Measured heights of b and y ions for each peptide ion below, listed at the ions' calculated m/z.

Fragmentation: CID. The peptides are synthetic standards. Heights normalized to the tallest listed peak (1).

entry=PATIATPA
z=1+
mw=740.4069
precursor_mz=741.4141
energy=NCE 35
#,m/z,Abundance,label
1,270.145,0.038,b3
2,288.155,0.012,y3
3,383.229,0.062,b4
4,454.266,0.150,b5
5,555.314,1.000,b6
6,652.366,0.038,b7

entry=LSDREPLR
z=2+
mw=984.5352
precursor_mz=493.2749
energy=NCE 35
#,m/z,Abundance,label
1,175.119,0.220,y1
2,201.123,0.020,b2
3,335.703,1.000,y5++
4,349.677,0.020,b6++
5,385.256,0.530,y3
6,393.217,0.070,y6++
7,406.219,0.020,b7++
8,436.733,0.260,y7++
9,472.251,0.130,b4
10,514.298,0.090,y4
11,601.294,0.370,b5
12,670.399,0.040,y5
13,698.347,0.030,b6
14,811.431,0.310,b7

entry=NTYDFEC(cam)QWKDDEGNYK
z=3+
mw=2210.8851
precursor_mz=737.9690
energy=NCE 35
#,m/z,Abundance,label
1,216.098,0.020,b2
2,379.161,0.020,b3
3,481.241,0.020,y4
4,484.720,0.030,y8++
5,494.188,0.020,b4
6,577.759,0.040,y9++
7,610.283,0.040,y5
8,641.257,0.030,b5
9,686.785,0.020,b10++
10,721.804,0.150,y11++
11,725.310,0.020,y6
12,770.299,0.020,b6
13,786.325,0.100,y12++
14,801.812,0.020,b12++
15,840.337,0.050,y7
16,859.859,0.200,y13++
17,866.333,0.020,b13++
18,917.373,0.570,y14++
19,968.432,0.010,y8
20,998.905,1.000,y15++
21,1033.397,0.020,b16++
22,1049.428,0.040,y16++

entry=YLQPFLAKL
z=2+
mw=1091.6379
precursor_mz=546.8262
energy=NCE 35
#,m/z,Abundance,label
1,260.197,0.080,y2
2,277.155,0.260,b2
3,331.234,0.080,y3
4,405.213,0.340,b3
5,408.753,0.110,y7++
6,444.318,0.030,y4
7,465.295,0.010,y8++
8,481.279,0.060,b8++
9,502.266,0.030,b4
10,591.386,0.020,y5
11,649.334,0.020,b5
12,688.439,1.000,y6
13,762.419,0.070,b6
14,816.498,0.360,y7
15,833.456,0.120,b7
16,929.582,0.020,y8
17,961.551,0.030,b8

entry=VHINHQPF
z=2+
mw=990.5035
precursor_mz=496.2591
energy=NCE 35
#,m/z,Abundance,label
1,166.086,0.070,y1
2,237.135,0.421,b2
3,263.139,0.860,y2
4,264.632,0.088,y4++
5,321.653,0.035,y5++
6,350.219,0.123,b3
7,365.193,0.211,b6++
8,378.195,0.018,y6++
9,391.198,0.070,y3
10,413.720,0.263,b7++
11,446.725,0.281,y7++
12,464.262,0.140,b4
13,528.257,0.035,y4
14,601.320,0.140,b5
15,642.299,0.140,y5
16,729.379,1.000,b6
17,755.383,0.579,y6